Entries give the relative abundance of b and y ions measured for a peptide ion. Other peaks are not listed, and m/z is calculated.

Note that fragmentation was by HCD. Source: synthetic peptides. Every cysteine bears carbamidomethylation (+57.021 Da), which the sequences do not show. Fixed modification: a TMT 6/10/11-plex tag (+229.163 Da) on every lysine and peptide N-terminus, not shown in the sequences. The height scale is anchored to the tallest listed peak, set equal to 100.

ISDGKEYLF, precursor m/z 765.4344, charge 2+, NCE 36
279.170 2 y2
343.254 42 b1
430.286 13 b2
480.300 9 b5^2+
544.821 59 b6^2+
545.313 100 b3
602.335 5 b4
626.353 74 b7^2+
682.895 47 b8^2+
928.534 3 y5
985.556 51 y6
1088.635 2 b6
1100.583 8 y7
1187.615 33 y8
1251.698 1 b7

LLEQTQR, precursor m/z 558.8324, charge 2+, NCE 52
175.119 75 y1
303.178 16 y2
343.254 100 b1
404.225 7 y3
456.338 64 b2
532.284 13 y4
585.381 53 b3
661.326 5 y5
713.440 10 b4
774.410 6 y6

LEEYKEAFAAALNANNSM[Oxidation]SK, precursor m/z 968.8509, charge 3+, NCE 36
343.254 13 b1
376.276 28 y1
463.234 1 y6^2+
463.308 30 y2
472.297 14 b2
561.334 8 b5^2+
601.339 14 b3
610.343 8 y3
625.855 31 b6^2+
661.374 39 b7^2+
697.375 10 y4
734.908 56 b8^2+
764.403 6 b4
770.427 72 b9^2+
805.945 96 b10^2+
811.418 8 y5
841.464 100 b11^2+
898.006 33 b12^2+
925.461 12 y6
955.027 36 b13^2+
990.546 15 b14^2+
996.498 9 y7
1047.567 27 b15^2+
1104.589 4 b16^2+
1110.541 14 y8
1121.661 6 b5
1148.105 3 b17^2+
1223.625 7 y9
1250.703 12 b6
1294.662 6 y10
1321.740 9 b7
1365.699 5 y11
1436.736 3 y12
1468.809 7 b8
1539.846 7 b9
1610.883 7 b10
1681.920 3 b11
1795.004 3 b12

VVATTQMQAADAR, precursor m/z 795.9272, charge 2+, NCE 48
175.119 39 y1
246.156 100 y2
329.239 56 b1
428.307 31 b2
432.220 1 y4
499.344 20 b3
503.257 2 y5
600.392 12 b4
631.316 1 y6
701.440 4 b5
762.356 1 y7
829.498 4 b6

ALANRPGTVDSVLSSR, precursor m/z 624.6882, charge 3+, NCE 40
175.119 100 y1
262.151 6 y2
301.207 32 b1
349.183 9 y3
378.240 21 b5^2+
414.291 30 b2
462.267 12 y4
485.328 32 b3
505.801 12 b8^2+
555.335 8 b9^2+
561.336 6 y5
599.371 21 b4
612.849 79 b10^2+
648.367 72 y6
656.365 60 b11^2+
694.368 5 y13^2+
705.899 25 b12^2+
729.887 6 y14^2+
762.441 13 b13^2+
763.394 29 y7
786.429 14 y15^2+
805.957 9 b14^2+
849.473 16 b15^2+
862.463 13 y8
963.511 12 y9
1020.532 19 y10
1117.585 63 y11

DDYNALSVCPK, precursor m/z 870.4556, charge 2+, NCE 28
345.197 19 b1
376.276 17 y1
460.224 56 b2
473.328 100 y2
623.287 12 b3
633.359 54 y3
732.428 15 y4
737.330 21 b4
808.367 31 b5
819.460 38 y5
921.452 34 b6
932.544 14 y6
1003.581 8 y7
1008.484 17 b7
1107.552 11 b8
1117.624 5 y8
1267.583 15 b9
1280.687 8 y9
1395.714 2 y10

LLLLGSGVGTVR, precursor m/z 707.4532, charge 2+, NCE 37
175.119 53 y1
274.187 7 y2
343.254 100 b1
375.235 2 y3
432.257 7 y4
456.338 86 b2
531.325 3 y5
569.422 71 b3
588.346 8 y6
675.378 11 y7
682.506 38 b4
732.400 62 y8
739.528 15 b5
826.560 12 b6
845.484 58 y9
883.581 32 b7
958.568 55 y10
982.650 14 b8
1039.671 12 b9
1071.652 70 y11
1140.719 10 b10
1239.787 7 b11

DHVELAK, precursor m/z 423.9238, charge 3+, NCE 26
224.160 5 y2^2+
241.632 20 b2^2+
280.702 3 y3^2+
291.166 25 b3^2+
345.197 7 b1
355.687 100 b4^2+
376.276 42 y1
412.229 27 b5^2+
447.313 76 y2
447.748 5 b6^2+
482.256 90 b2
560.397 54 y3
581.324 15 b3
689.440 39 y4
710.367 16 b4

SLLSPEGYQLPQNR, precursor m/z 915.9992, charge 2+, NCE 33
175.119 26 y1
289.162 7 y2
317.202 75 b1
417.220 3 y3
430.286 97 b2
514.273 62 y4
543.370 100 b3
601.302 2 y10^2+
627.357 13 y5
630.402 98 b4
644.818 2 y11^2+
755.416 6 y6
856.498 16 b6
913.519 11 b7
918.479 4 y7
975.501 27 y8
1076.583 7 b8
1104.543 2 y9
1201.596 44 y10
1204.641 16 b9
1288.628 29 y11
1317.725 13 b10
1401.712 12 y12
1514.796 4 y13